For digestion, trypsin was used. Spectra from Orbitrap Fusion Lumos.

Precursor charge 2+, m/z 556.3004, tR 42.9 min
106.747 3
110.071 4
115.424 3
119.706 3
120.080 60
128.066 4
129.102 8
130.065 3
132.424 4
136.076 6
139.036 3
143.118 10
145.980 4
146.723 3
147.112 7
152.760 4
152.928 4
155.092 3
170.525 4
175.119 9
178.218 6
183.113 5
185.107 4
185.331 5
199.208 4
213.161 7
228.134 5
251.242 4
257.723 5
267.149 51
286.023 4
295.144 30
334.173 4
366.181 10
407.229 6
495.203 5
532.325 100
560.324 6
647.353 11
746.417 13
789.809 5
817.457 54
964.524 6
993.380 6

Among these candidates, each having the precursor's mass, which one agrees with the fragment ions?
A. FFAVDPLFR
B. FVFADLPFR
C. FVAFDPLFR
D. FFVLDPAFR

It is A, FFAVDPLFR. b and y ions matched: 8 for A, 4 for B, 4 for C and 4 for D.

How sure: 99%
Matched peaks:
120.080: immonium F
175.119: y1
267.149: a2
295.144: b2
366.181: b3
532.325: y4
647.353: y5
746.417: y6
817.457: y7
964.524: y8